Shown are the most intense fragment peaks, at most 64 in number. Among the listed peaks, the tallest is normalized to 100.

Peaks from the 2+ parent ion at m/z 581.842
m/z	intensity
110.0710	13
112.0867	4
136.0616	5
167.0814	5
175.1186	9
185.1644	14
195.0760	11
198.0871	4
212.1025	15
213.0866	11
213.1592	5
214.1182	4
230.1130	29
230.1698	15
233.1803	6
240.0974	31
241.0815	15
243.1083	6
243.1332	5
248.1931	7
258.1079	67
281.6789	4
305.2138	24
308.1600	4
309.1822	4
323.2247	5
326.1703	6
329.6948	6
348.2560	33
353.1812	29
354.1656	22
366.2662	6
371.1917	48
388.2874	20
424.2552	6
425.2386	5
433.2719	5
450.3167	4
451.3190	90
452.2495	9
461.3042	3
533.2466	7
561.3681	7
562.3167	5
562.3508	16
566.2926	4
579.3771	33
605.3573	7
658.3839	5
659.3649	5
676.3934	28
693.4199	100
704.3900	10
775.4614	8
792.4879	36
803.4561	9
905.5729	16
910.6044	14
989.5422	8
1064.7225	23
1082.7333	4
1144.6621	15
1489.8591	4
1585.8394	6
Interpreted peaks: 451.32 -> y1; 579.38 -> y2; 693.42 -> y3; 792.49 -> y4; 905.57 -> y5; 258.11 -> b2; 371.19 -> b3; 561.37 -> y2-H2O; 562.35 -> y2-NH3; 676.39 -> y3-NH3; 775.46 -> y4-NH3; 240.10 -> b2-H2O; 241.08 -> b2-NH3; 353.18 -> b3-H2O; 354.17 -> b3-NH3; 452.25 -> b4-H2O; 566.29 -> b5-H2O; 230.11 -> a2; 185.16 -> int LV-CO; 213.16 -> int LV; 214.12 -> int VN; 243.11 -> int NQ; 243.13 -> int EL; 305.21 -> tag ion
Proposed peptide: QELVNQK(tmtpro), probability 99%
Modified residues: a TMTpro tag on K7
Formula: C44[13C]7H88N12[15N]2O16
Taxon: Rattus norvegicus
Precursor neutral mass: 1161.669 Da
Order taken from the database: Q1-E2

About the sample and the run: The sample under study is from Rattus norvegicus. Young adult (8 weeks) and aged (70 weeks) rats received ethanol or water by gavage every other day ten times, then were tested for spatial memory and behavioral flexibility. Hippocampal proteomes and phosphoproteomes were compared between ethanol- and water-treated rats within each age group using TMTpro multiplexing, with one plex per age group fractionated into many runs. The sample: material: hippocampus; time: aged (70 weeks old at start); extract: phosphopeptide enrichment; tmt mix: ethanol gavage and water gavage rats; fraction: 5. Cleaved with trypsin. These spectra were measured on Q Exactive HF.